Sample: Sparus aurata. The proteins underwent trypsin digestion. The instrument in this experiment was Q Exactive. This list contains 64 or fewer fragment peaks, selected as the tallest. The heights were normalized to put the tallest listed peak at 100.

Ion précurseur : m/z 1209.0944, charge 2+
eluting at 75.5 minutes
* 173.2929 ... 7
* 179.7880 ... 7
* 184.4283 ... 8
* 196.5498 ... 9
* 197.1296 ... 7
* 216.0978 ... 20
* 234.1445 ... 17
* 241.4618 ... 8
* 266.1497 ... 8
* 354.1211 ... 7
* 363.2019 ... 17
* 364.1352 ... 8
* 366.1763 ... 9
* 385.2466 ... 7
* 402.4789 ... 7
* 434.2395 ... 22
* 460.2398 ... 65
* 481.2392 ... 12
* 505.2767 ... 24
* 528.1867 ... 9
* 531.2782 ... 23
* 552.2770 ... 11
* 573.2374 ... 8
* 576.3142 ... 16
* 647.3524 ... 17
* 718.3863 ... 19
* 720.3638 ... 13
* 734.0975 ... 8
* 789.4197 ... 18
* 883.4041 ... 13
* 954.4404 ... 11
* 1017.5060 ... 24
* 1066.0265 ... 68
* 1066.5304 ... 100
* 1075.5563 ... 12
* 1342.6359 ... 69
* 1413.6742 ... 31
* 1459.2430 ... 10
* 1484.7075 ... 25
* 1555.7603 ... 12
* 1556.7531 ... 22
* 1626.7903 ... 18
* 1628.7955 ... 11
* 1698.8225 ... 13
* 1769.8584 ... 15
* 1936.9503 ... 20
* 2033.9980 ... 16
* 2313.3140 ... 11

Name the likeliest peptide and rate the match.
SGAAPPPAAAAAAAPVVEEEEAPESK, probability 99%

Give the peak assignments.
234.1445 is y2; 460.2398 is y4; 531.2782 is y5; 1342.6359 is y12; 1413.6742 is y13; 1484.7075 is y14; 1555.7603 is y15; 1626.7903 is y16; 1936.9503 is y20; 2033.9980 is y21; 1017.5060 is y21++; 1066.0265 is y22++; 216.0978 is b3; 481.2392 is b6; 720.3638 is b9; 1075.5563 is b14; 366.1763 is b5-H2O; 197.1296 is PV internal; 266.1497 is APP internal; 363.2019 is APPP internal; 434.2395 is PPPAA internal; 505.2767 is PPPAAA internal; 1066.5304 is y22++ isotope; 1556.7531 is y15 isotope

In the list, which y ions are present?
y2, y4, y5, y12, y13, y14, y15, y16, y20, y21 and y22.